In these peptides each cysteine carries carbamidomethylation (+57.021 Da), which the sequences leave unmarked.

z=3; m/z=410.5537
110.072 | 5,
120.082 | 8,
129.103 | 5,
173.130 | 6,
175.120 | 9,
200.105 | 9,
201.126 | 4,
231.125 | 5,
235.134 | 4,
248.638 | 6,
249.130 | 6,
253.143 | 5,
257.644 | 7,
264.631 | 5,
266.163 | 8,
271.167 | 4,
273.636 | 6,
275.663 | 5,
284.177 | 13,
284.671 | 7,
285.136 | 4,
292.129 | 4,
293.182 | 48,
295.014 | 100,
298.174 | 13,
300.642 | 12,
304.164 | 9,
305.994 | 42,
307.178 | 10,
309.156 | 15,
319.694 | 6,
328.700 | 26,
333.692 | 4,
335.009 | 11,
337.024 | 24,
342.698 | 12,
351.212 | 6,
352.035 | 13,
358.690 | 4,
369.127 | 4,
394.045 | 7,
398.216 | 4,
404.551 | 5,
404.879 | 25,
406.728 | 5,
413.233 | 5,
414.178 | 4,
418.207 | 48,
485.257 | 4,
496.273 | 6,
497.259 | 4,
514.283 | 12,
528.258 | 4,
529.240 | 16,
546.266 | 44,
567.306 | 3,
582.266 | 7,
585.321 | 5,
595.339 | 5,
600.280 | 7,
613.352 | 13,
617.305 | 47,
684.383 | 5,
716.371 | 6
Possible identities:
1) KHFTVAQNER - firm, 99%
Molecular formula: C53H84N18O16 | Monoisotopic mass: 1228.6313 Da | Precursor error: +6.5 ppm | Intensity explained: 54% | Cleavages seen: 8 of 9 | Protein's organism: Homo sapiens | Measured neutral mass: 1228.639 Da | Residues the ladder does not order: K1-H2
Fragment assignments: {"Imm-H": 110.072, "Imm-F": 120.082, "int TV-CO": 173.130, "y1": 175.120, "int AQ": 200.105, "int TV": 201.126, "b4-H2O 2+": 248.638, "b4-NH3 2+": 249.130, "b4 2+": 257.644, "y4-H2O 2+": 264.631, "b2": 266.163, "y4 2+": 273.636, "int HF": 285.136, "b5-H2O 2+": 298.174, "y5-NH3 2+": 300.642, "y2": 304.164, "b5 2+": 307.178, "y5 2+": 309.156, "b6-H2O 2+": 333.692, "b6 2+": 342.698, "y6 2+": 358.690, "b7-NH3 2+": 398.216, "prec-H2O 3+": 404.551, "prec-NH3 3+": 404.879, "b7 2+": 406.728, "b3": 413.233, "y3": 418.207, "int HFTV": 485.257, "b4-H2O": 496.273, "b4-NH3": 497.259, "b4": 514.283, "y4-H2O": 528.258, "y4-NH3": 529.240, "y4": 546.266, "b5-H2O": 595.339, "y5-NH3": 600.280, "b5": 613.352, "y5": 617.305, "b6": 684.383, "y6": 716.371}

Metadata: Source organism: Homo sapiens. Enzyme: trypsin. The technique used to fragment the peptides was HCD.